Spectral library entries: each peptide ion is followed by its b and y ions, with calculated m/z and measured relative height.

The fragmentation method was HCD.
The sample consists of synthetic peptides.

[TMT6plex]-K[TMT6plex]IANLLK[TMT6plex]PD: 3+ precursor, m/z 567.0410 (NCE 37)
231.098 : 48 y2
294.218 : 34 b1^2
350.760 : 32 b2^2
386.278 : 42 b3^2
443.300 : 100 b4^2
499.842 : 78 b5^2
556.384 : 58 b6^2
587.428 : 12 b1
588.355 : 26 y3
700.512 : 4 b2
701.440 : 20 y4
735.013 : 13 b7^2
814.524 : 8 y5
885.592 : 12 b4
928.567 : 8 y6
998.676 : 10 b5
999.604 : 9 y7
1111.760 : 10 b6

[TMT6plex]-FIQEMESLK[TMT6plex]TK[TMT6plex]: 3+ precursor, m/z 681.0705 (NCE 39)
376.276 : 47 y1
377.239 : 100 b1
417.794 : 18 y3^2
474.336 : 18 y4^2
477.323 : 53 y2
490.323 : 47 b2
517.852 : 47 y5^2
582.374 : 12 y6^2
618.381 : 35 b3
647.894 : 29 y7^2
712.415 : 24 y8^2
747.424 : 35 b4
776.444 : 35 y9^2
782.944 : 18 b9^2
832.987 : 35 y10^2
833.468 : 29 b10^2
834.581 : 18 y3
1007.507 : 18 b6
1034.697 : 12 y5
1094.539 : 12 b7
1163.740 : 6 y6

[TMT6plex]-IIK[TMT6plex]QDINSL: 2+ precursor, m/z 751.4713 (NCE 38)
219.134 : 2 y2
343.254 : 18 b1
456.338 : 8 b2
471.331 : 6 b4^2
528.845 : 100 b5^2
585.387 : 9 b6^2
642.408 : 19 b7^2
685.924 : 6 b8^2
813.596 : 1 b3
1046.604 : 3 y7
1056.682 : 3 b5
1159.688 : 4 y8

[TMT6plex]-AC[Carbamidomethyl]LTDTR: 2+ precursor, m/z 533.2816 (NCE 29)
175.119 : 3 y1
276.167 : 100 y2
301.207 : 3 b1
574.322 : 3 b3
675.370 : 2 b4
790.397 : 92 b5
891.444 : 2 b6

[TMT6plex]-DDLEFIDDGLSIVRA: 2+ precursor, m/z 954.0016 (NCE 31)
246.156 : 3 y2
345.197 : 20 b1
458.309 : 3 y4
460.224 : 65 b2
545.341 : 5 y5
573.308 : 15 b3
702.351 : 33 b4
715.446 : 100 y7
830.473 : 46 y8
849.419 : 20 b5
909.478 : 15 b14^2
962.503 : 14 b6
1058.584 : 7 y10
1077.530 : 29 b7
1192.557 : 37 b8
1205.652 : 12 y11
1249.579 : 5 b9
1334.695 : 6 y12
1362.663 : 2 b10
1447.779 : 12 y13
1449.695 : 2 b11
1562.806 : 4 y14

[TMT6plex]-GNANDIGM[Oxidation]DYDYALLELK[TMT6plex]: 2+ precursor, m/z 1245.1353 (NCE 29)
287.192 : 5 b1
376.276 : 51 y1
401.235 : 9 b2
472.272 : 12 b3
489.360 : 47 y2
586.315 : 15 b4
618.402 : 32 y3
701.342 : 100 b5
731.486 : 25 y4
814.426 : 39 b6
844.570 : 16 y5
871.447 : 10 b7
915.608 : 15 y6
1018.482 : 6 b8
1078.671 : 51 y7
1133.509 : 25 b9
1193.698 : 10 y8
1296.573 : 5 b10
1356.761 : 37 y9
1411.600 : 27 b11
1471.788 : 10 y10
1574.663 : 5 b12
1618.824 : 3 y11
1645.700 : 7 b13
1675.845 : 12 y12
1758.784 : 7 b14
1788.929 : 16 y13
1871.868 : 6 b15
1903.956 : 3 y14

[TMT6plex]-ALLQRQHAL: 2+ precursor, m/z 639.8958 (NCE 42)
132.102 : 4 y1
203.139 : 7 y2
301.207 : 100 b1
340.198 : 54 y3
406.271 : 65 b5^2
414.291 : 98 b2
468.257 : 9 y4
470.301 : 19 b6^2
527.375 : 90 b3
538.830 : 68 b7^2
574.349 : 24 b8^2
624.358 : 16 y5
655.434 : 53 b4
752.416 : 20 y6
811.535 : 25 b5
865.500 : 32 y7
939.594 : 8 b6
978.584 : 32 y8

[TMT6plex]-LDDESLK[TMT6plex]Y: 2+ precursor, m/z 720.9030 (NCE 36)
182.081 : 5 y1
343.254 : 31 b1
458.281 : 59 b2
539.339 : 44 y2
573.308 : 100 b3
630.366 : 42 b7^2
652.423 : 19 y3
702.351 : 41 b4
739.455 : 35 y4
789.383 : 49 b5
868.498 : 46 y5
902.467 : 39 b6
983.525 : 31 y6
1098.552 : 32 y7